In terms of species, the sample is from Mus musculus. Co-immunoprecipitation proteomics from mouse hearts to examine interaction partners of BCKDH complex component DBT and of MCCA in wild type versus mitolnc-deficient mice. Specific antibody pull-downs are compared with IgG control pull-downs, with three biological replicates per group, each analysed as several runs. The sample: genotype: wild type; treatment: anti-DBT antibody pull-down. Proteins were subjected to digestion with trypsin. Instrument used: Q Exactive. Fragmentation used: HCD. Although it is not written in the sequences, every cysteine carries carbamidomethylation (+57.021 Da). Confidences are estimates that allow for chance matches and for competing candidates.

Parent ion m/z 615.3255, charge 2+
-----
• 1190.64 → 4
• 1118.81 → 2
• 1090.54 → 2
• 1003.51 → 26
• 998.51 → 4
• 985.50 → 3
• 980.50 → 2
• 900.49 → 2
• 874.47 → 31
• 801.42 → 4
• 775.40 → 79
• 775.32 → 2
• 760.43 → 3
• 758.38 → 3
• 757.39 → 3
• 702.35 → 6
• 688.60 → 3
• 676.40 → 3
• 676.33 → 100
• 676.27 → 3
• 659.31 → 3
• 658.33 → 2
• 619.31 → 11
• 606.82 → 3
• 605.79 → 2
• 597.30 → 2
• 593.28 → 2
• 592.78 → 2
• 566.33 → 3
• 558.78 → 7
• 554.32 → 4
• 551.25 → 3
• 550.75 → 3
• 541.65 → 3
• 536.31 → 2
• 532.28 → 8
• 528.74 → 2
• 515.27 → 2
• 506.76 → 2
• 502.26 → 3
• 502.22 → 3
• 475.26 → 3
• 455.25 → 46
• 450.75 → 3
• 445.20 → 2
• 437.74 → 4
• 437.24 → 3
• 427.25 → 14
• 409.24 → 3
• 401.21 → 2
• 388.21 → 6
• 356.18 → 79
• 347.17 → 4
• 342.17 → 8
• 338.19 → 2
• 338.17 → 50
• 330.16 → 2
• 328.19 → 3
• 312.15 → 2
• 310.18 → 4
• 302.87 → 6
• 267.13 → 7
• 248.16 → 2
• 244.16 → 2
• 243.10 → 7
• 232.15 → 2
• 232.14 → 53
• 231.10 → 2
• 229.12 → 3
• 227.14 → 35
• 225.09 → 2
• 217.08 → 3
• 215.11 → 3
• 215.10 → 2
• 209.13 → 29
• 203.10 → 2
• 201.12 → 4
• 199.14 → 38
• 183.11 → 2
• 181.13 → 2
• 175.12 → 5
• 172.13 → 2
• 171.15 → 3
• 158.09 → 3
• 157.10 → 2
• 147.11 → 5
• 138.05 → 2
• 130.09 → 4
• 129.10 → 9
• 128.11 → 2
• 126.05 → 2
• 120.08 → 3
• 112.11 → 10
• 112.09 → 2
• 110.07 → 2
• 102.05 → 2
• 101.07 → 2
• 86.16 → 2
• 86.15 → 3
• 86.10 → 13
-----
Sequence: (+26.02)-LSEVVGSGKDGR (65%)
Precursor neutral mass: 1228.636 Da
Fragment matches: 175.12 = y1, 232.14 = y2, 347.17 = y3, 475.26 = y4, 532.28 = y5, 619.31 = y6, 676.33 = y7, 775.40 = y8, 388.21 = y8²⁺, 874.47 = y9, 437.74 = y9²⁺, 1003.51 = y10, 502.26 = y10²⁺, 1090.54 = y11, 227.14 = b2, 356.18 = b3, 455.25 = b4, 554.32 = b5, 998.51 = b10, 158.09 = y1-NH3, 215.11 = y2-NH3, 658.33 = y7-H2O, 659.31 = y7-NH3, 757.39 = y8-H2O, 758.38 = y8-NH3, 985.50 = y10-H2O, 209.13 = b2-H2O, 338.17 = b3-H2O, 437.24 = b4-H2O, 536.31 = b5-H2O, 980.50 = b10-H2O, 112.11 = a1, 199.14 = a2, 328.19 = a3, 427.25 = a4, 129.10 = internal VG-CO, 157.10 = internal VG, 201.12 = internal EV-CO, 217.08 = internal SE, 229.12 = internal EV, 86.10 = Imm-L/I, 102.05 = Imm-E, 112.09 = Imm-R-NH3